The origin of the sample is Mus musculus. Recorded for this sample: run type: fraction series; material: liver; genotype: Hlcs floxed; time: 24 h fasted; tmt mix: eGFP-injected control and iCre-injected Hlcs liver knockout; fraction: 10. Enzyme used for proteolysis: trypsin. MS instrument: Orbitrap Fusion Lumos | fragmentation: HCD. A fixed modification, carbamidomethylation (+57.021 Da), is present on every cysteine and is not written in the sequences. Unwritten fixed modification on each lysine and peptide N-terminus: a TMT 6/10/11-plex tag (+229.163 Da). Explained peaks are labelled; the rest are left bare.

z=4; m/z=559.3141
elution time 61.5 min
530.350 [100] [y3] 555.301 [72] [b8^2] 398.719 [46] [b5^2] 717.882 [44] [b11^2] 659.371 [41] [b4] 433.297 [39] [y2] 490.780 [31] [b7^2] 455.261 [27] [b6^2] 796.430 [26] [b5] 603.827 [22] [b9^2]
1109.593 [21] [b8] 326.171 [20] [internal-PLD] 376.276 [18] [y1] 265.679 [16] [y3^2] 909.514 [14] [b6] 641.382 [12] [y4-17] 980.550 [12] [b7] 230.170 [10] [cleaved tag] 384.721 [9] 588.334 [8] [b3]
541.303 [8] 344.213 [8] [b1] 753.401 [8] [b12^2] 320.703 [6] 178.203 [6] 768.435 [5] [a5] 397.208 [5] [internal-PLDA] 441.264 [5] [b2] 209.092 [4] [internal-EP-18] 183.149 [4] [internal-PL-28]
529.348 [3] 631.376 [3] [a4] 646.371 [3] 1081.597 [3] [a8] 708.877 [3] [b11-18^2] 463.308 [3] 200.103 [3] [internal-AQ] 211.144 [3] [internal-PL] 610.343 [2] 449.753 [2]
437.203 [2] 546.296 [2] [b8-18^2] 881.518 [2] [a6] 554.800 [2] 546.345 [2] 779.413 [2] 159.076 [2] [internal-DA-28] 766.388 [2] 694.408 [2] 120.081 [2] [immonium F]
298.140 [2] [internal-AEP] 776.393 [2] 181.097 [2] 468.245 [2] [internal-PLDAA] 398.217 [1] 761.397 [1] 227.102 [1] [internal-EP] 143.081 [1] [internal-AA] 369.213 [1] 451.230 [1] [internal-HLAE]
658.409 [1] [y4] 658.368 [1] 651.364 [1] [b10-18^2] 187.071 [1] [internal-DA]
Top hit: NPFAHLAEPLDAAQPGK
Match confidence: 0.99
Modifications: only the fixed ones | Elemental formula: C96[13C]8H162N24[15N]2O28 | Precursor error: +0.5 ppm | Intensity explained: 91% | Backbone bonds with an ion: 15 of 16 | Species: Mus musculus | Observed mass: 2233.227 Da